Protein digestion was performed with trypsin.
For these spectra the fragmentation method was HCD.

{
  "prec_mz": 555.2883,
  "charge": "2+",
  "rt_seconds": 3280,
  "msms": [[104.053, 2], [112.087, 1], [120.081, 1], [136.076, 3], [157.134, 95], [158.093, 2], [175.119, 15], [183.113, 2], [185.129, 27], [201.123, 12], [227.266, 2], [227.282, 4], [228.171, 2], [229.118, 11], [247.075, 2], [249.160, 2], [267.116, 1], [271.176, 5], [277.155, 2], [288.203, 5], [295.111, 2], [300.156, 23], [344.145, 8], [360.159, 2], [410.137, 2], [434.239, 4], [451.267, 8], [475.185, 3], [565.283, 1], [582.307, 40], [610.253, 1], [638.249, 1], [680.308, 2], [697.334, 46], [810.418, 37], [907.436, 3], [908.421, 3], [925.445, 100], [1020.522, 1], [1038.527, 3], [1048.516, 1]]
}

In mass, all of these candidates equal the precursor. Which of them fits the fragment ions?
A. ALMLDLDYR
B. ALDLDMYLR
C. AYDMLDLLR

B, that is, ALDLDMYLR. Ion types: b and y; matched: 4 for A, 10 for B and 3 for C.

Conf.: very high
Interpreted peaks:
- y7, 925.45
- a2, 157.13
- y5, 697.33
- y4, 582.31
- y6, 810.42
- b2, 185.13
- b3, 300.16
- y1, 175.12
- int. LD-CO, 201.12
- int. LD, 229.12
- y3, 451.27
- int. DLD, 344.15
- y2, 288.20
- y2-NH3, 271.18
- y3-NH3, 434.24
- y7-H2O, 907.44
- y8, 1038.53
- int. DLDM, 475.19
- y7-NH3, 908.42
- imm(Y), 136.08
- int. DMY, 410.14
- y1-NH3, 158.09
- int. DM, 247.08
- int. YL-CO, 249.16
- int. MY, 295.11
- y5-NH3, 680.31
- int. YL, 277.16
- imm(M), 104.05
- int. LDM, 360.16
- int. MY-CO, 267.12
- y4-NH3, 565.28
- y8-H2O, 1020.52
- imm(R-NH3), 112.09